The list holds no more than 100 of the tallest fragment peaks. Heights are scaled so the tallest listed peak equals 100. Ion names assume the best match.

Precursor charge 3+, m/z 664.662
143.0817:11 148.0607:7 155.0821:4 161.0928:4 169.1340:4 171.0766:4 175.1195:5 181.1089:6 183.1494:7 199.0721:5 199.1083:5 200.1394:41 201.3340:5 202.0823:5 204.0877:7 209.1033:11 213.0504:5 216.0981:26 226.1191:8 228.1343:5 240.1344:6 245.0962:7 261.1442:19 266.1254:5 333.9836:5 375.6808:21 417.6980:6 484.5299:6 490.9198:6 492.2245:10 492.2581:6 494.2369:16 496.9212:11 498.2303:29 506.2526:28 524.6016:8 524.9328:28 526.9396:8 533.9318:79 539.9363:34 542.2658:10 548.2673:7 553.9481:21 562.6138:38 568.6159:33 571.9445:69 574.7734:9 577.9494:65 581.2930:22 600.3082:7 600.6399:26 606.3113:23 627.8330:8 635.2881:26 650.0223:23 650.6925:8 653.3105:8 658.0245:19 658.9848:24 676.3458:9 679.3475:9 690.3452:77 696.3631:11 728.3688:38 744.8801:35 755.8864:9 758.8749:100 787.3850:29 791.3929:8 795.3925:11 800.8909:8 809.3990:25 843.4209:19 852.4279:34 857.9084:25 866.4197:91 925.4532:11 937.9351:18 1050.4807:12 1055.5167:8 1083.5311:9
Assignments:
148.0607 y1
261.1442 y2
925.4532 y15^2
143.0817 b2
728.3688 b7
581.2930 b10^2
690.3452 b12^2
758.8749 b13^2
809.3990 b14^2
866.4197 b15^2
494.2369 b9-H2O^2
800.8909 b14-NH3^2
857.9084 b15-NH3^2
658.9848 precursor-NH3^3
Ranked matches: {"AASNLRDNYRFAHTNIE": "99%"}
Modifications: none
Calculated monoisotopic mass: 1990.9609 Da
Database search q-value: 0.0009
Order taken from the database: S3-D7, N8-R10, F11-A12

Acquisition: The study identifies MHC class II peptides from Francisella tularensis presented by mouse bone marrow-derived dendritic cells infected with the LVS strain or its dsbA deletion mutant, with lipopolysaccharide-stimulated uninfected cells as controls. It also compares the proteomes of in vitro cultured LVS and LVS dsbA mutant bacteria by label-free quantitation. The peptides went into the measurement without being digested by a protease. Analysis was carried out on Q Exactive.